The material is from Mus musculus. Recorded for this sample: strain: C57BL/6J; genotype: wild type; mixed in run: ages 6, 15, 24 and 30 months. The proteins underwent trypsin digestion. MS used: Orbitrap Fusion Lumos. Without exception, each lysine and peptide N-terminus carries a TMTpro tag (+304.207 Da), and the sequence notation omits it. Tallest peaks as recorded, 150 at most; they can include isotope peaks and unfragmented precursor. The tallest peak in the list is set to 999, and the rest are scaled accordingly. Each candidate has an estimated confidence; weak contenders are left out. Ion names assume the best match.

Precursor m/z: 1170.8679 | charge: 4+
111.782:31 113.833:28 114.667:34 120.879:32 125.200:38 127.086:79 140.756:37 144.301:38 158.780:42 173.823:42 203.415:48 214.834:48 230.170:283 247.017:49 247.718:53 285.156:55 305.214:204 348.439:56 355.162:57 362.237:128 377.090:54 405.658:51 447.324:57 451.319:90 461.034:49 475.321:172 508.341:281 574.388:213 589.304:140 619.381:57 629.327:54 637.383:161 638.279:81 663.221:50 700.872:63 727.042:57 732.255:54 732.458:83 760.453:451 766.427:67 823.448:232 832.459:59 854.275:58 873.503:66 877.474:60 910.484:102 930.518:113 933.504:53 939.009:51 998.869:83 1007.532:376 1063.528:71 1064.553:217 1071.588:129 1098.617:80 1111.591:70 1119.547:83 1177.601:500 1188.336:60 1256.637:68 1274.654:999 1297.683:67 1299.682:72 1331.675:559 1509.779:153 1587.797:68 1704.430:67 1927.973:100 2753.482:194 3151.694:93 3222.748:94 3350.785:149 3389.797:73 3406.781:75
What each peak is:
451.319,y1 +K
508.341,y2 +G
637.383,y3 +E
766.427,y4 +E
823.448,y5 +G
910.484,y6 +S
1007.532,y7 +P
1064.553,y8 +G
1177.601,y9 +P[Oxidation]
589.304,y9²⁺
1274.654,y10 +P
1331.675,y11 +G
1587.797,y14 +GAQ
362.237,b1 +G
475.321,b2 +L
574.388,b3 +V
760.453,b5 +GE
873.503,b6 +P[Oxidation]
930.518,b7 +G
1098.617,b9 +PA
998.869,b23³⁺
3406.781,b28
1256.637,y10-H2O
3389.797,b28-NH3
447.324,a2
732.458,a5
355.162,P[Oxidation]GPS internal
305.214,whole tag
ID: GLVGEP[Oxidation]GPAGSKGESGNKGEP[Oxidation]GSVGAQGPP[Oxidation]GPSGEEGK
Assignment confidence: 0.40
Competing matches: GLVGEP[Oxidation]GP[Oxidation]AGSKGESGNKGEPGSVGAQGPP[Oxidation]GPSGEEGK, probability 0.30; something unlisted, probability 0.30
Neutral mass: 4679.442 Da